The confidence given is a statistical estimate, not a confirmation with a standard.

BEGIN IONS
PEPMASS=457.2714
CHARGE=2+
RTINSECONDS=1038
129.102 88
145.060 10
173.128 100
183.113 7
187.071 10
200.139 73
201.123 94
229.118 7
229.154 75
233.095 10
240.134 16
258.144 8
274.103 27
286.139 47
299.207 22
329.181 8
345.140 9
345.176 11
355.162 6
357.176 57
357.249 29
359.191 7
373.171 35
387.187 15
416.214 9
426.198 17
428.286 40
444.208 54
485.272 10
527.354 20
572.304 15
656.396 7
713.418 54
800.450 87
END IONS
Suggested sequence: ISGEVAKPL, probability 0.99
Mods: none
Monoisotopic mass: 912.5280 Da
Mass error: +0.2 ppm
Intensity explained: 78%
Cleavages seen: 7 of 8
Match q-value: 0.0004
Protein's organism: Escherichia coli
Measured neutral mass: 912.528 Da
Peptide ends: one end was not made by the enzyme
Residues whose order the peaks leave open: P8-L9
Peaks accounted for: internal SG = 145.06, a2 = 173.13, b2-H2O = 183.11, internal GE = 187.07, internal AK = 200.14, b2 = 201.12, internal EV = 229.12, y2 = 229.15, b3-H2O = 240.13, b3 = 258.14, internal SGE = 274.10, internal GEV = 286.14, internal VAK = 299.21, internal GEVA = 357.18, y3 = 357.25, a4 = 359.19, internal SGEV = 373.17, b4 = 387.19, y4 = 428.29, y5 = 527.35, y6 = 656.40, y7 = 713.42, y8 = 800.45

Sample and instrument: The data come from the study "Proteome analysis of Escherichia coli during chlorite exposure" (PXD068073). Sample: Escherichia coli. Digestion was done with trypsin. The instrument was Orbitrap Astral.